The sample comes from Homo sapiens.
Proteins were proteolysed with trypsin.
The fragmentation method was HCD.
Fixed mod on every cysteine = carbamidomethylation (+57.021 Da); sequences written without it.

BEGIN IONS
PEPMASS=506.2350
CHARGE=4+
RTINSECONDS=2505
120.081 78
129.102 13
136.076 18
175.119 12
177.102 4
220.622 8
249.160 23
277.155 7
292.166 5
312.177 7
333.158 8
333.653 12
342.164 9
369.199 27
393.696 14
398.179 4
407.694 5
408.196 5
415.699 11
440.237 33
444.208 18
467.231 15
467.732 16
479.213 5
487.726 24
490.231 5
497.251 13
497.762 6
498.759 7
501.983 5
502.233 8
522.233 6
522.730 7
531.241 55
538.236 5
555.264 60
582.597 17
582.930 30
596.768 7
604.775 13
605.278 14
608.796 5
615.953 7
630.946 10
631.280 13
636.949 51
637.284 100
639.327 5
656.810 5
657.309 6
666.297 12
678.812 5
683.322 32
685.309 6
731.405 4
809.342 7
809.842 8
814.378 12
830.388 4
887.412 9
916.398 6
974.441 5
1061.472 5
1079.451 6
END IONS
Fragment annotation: 637.284 = y16 3+ isotope, 120.081 = imm. F, 555.264 = y5, 531.241 = y10 2+, 636.949 = y16 3+, 440.237 = y4, 683.322 = y6, 582.930 = y15 3+ isotope, 369.199 = y3, 487.726 = y9 2+, 249.160 = a2, 136.076 = imm. Y, 444.208 = y8 2+, 582.597 = y15 3+, 605.278 = y11 2+ isotope, 604.775 = y11 2+, 175.119 = y1, 333.653 = y6-NH3 2+, 814.378 = b6, 666.297 = y6-NH3, 415.699 = y7 2+, 342.164 = y6 2+, 887.412 = y8, 809.842 = y14 2+ isotope, 220.622 = y4 2+, 333.158 = y6-H2O 2+, 502.233 = precursor-NH3 4+ isotope, 596.768 = b10 2+, 312.177 = y2, 522.730 = y10-NH3 2+, 277.155 = b2, 809.342 = y14 2+, 522.233 = y10-H2O 2+, 479.213 = y9-NH3 2+, 408.196 = b6 2+ isotope, 292.166 = internal YK, 1061.472 = y10, 490.231 = precursor-CH4SO 4+, 407.694 = b6 2+, 538.236 = y5-NH3, 501.983 = precursor-NH3 4+, 974.441 = y9, 830.388 = y7
Best candidate: IYKDM(ox)FFSSGFQDAGHR - 0.99
Error: +0.4 ppm; Protein: Mitogen-activated protein kinase kinase kinase 6 (MAP3K6, O95382); Protein positions: 359-375; Species: Homo sapiens; Stretches of unproven order: D4-F6